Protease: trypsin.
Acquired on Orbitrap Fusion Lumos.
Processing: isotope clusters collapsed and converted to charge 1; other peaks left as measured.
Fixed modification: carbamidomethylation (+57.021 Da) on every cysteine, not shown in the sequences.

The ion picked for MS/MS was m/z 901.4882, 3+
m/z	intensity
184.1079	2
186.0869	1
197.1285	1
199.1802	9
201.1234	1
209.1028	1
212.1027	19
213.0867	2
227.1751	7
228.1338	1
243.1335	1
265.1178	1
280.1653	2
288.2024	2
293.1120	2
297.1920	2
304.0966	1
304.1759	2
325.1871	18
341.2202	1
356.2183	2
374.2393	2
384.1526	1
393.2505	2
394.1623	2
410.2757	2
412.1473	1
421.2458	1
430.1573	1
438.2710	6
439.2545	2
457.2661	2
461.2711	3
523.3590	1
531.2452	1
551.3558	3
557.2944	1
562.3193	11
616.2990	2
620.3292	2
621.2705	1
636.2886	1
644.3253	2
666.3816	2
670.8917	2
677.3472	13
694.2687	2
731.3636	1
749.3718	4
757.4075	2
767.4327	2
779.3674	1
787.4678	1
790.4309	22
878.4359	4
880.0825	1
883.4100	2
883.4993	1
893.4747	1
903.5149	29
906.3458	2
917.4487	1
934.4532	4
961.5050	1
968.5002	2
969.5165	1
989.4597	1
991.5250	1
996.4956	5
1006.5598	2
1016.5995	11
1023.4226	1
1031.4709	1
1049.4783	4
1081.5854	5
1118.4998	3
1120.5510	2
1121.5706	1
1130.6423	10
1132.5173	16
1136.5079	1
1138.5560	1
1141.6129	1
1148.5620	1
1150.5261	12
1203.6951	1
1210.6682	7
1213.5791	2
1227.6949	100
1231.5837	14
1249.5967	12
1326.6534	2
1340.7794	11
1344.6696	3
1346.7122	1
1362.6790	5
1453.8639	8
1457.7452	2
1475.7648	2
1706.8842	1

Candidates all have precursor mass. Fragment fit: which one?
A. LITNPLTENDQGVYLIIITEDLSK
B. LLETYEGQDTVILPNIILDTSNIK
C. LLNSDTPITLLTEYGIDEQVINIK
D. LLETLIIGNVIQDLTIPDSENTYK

B, that is, LLETYEGQDTVILPNIILDTSNIK. Series b and y, matched ions: 1 for A, 23 for B, 4 for C and 3 for D.

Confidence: 99%
Interpreted peaks: PN-28 internal 184.1079, GQ internal 186.0869, a2 199.1802, TV internal 201.1234, PN internal 212.1027, b2 227.1751, NI internal 228.1338, LE internal 243.1335, TY internal 265.1178, YE internal 293.1120, LPN internal 325.1871, NII internal 341.2202, b3 356.2183, y3 374.2393, ETY internal 394.1623, EGQD internal 430.1573, ILPN internal 438.2710, b4-18 439.2545, b4 457.2661, y4 461.2711, PNIIL internal 551.3558, y5 562.3193, b5 620.3292, PNIILD internal 666.3816, y12(2+) 670.8917, y6 677.3472, b6-18 731.3636, b6 749.3718, y7 790.4309, y8 903.5149, b8 934.4532, y9 1016.5995, b9-18 1031.4709, b9 1049.4783, y10 1130.6423, b10-18 1132.5173, b10 1150.5261, y11-17 1210.6682, y11 1227.6949, b11-18 1231.5837, b11 1249.5967, y12 1340.7794, b12-18 1344.6696, b12 1362.6790, y13 1453.8639, b13-18 1457.7452, b13 1475.7648